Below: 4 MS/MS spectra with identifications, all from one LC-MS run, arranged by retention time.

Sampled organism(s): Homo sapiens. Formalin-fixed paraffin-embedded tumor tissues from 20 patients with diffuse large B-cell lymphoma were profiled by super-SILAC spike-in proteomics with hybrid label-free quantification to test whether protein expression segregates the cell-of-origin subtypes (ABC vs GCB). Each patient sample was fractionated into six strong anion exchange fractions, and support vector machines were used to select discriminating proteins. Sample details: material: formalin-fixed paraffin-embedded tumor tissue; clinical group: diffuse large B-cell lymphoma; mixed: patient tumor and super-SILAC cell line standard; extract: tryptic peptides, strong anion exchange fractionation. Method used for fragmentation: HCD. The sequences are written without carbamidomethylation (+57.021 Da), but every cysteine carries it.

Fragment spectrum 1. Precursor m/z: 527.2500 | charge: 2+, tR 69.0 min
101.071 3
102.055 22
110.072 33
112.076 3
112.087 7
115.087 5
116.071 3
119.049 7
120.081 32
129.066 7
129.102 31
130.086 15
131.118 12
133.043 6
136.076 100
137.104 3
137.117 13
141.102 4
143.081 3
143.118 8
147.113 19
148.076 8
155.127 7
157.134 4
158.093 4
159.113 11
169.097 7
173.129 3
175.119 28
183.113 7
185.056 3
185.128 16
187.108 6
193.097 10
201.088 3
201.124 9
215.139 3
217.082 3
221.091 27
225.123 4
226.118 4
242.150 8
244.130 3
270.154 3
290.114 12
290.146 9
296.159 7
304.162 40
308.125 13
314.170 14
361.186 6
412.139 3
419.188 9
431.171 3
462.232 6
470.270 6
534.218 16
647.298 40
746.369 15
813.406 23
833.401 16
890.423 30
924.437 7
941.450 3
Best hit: YGSVLDN(+0.98)ER 0.98
Theoretical neutral mass: 1052.4775 Da; Organism: Homo sapiens
Marked peaks: Imm-E = 102.055; Imm-R-17 = 112.087; Imm-Y = 136.076; y1-17 = 158.093; internal SV-28 = 159.113; internal SV-18 = 169.097; y1 = 175.119; internal SV = 187.108; a2 = 193.097; b2 = 221.091; internal GSV-18 = 226.118; internal GSV = 244.130; b3-18 = 290.114; y2 = 304.162; b3 = 308.125; y3 = 419.188; y4 = 534.218; y5 = 647.298; y6 = 746.369; y7 = 833.401; y8 = 890.423

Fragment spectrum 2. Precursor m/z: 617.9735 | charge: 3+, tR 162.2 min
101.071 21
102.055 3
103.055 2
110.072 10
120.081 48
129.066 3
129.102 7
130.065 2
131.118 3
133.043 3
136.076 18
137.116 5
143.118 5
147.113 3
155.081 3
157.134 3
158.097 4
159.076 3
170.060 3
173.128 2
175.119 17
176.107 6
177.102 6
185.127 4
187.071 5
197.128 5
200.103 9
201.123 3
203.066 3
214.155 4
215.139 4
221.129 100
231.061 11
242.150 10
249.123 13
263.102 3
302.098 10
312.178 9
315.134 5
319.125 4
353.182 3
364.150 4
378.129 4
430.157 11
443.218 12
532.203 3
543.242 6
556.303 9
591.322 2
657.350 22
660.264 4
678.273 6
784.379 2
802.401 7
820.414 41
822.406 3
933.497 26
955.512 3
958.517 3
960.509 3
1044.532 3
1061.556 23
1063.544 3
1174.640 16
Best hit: TFDDAQLQIYTLMHR 0.99
Theoretical neutral mass: 1850.8985 Da; Organism: Homo sapiens
Marked peaks: Imm-Q = 101.071; Imm-H = 110.072; Imm-F = 120.081; Imm-Y = 136.076; internal DA-28 = 159.076; y1 = 175.119; internal DA = 187.071; internal TL-18 = 197.128; internal AQ = 200.103; internal DD-28 = 203.066; internal QL-28 = 214.155; internal TL = 215.139; a2 = 221.129; internal DD = 231.061; internal QL = 242.150; b2 = 249.123; internal FD = 263.102; internal DDA = 302.098; y2 = 312.178; b3 = 364.150; internal FDD = 378.129; internal DDAQ = 430.157; y3 = 443.218; b5-18 = 532.203; y4 = 556.303; y5 = 657.350; b6-18 = 660.264; b6 = 678.273; y13^2+ = 802.401; y6 = 820.414; y7 = 933.497; y8-17 = 1044.532; y8 = 1061.556; y9 = 1174.640

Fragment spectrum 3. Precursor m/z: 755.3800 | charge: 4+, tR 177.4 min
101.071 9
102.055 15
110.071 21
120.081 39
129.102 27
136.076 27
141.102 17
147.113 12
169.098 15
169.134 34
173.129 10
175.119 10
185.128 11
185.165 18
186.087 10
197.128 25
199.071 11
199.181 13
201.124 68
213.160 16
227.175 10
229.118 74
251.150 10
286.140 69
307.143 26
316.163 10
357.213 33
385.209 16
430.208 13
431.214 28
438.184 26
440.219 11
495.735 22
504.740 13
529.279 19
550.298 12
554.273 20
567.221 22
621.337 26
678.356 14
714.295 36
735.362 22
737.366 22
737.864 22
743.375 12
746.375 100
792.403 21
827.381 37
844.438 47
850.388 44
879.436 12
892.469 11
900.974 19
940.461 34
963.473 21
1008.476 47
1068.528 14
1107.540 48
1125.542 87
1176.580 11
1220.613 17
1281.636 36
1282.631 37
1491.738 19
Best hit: (+42.01)-LMFLDLDKHPEKVEGVGQLLFEMCK 0.90
Theoretical neutral mass: 3017.5065 Da; Organism: Homo sapiens
Marked peaks: Imm-Q = 101.071; Imm-E = 102.055; Imm-H = 110.071; Imm-F = 120.081; y1-18 = 129.102; y1 = 147.113; internal VEG = 286.140; y2 = 307.143; internal LDK = 357.213; internal VEGV = 385.209; y3 = 438.184; b4-18 = 529.279; y9-18^2+ = 554.273; y4 = 567.221; y5 = 714.295; y6 = 827.381; y7 = 940.461; y8 = 1068.528; y9-18 = 1107.540; y9 = 1125.542; y11 = 1281.636; y11 iso1 = 1282.631

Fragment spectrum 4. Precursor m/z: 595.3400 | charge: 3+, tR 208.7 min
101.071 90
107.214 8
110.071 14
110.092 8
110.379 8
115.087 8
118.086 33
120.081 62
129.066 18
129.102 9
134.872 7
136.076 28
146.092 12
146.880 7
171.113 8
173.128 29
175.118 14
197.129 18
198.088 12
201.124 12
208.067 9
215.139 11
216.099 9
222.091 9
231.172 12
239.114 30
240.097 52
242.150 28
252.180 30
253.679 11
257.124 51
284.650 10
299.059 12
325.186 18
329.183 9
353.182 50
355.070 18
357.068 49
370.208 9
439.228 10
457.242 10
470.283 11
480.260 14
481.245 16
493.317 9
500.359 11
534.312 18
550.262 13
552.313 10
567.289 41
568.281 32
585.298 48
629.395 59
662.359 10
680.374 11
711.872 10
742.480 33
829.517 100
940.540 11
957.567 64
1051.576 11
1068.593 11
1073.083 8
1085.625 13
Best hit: QQIQSIQQSIERLLV as its M+1 isotope 0.90
Theoretical neutral mass: 1781.9999 Da; Organism: Homo sapiens
Marked peaks: a1 = 101.071; y1 = 118.086; internal SI-28 = 173.128; internal QS-18 = 198.088; internal SI = 201.124; internal QS = 216.099; y2 = 231.172; b2-18 = 239.114; b2-17 = 240.097; internal QI = 242.150; b2 = 257.124; internal IQS = 329.183; b3-17 = 353.182; b3 = 370.208; internal QIQS = 457.242; y8-18^2+ = 470.283; b4-18 = 480.260; b4-17 = 481.245; y4 = 500.359; y9-18^2+ = 534.312; b5-18 = 567.289; b5-17 = 568.281; b5 = 585.298; y5 = 629.395; b6-18 = 680.374; b12-17^2+ = 711.872; y6 = 742.480; y7 = 829.517; y8-17 = 940.540; y8 = 957.567; y9-17 = 1068.593; y9 = 1085.625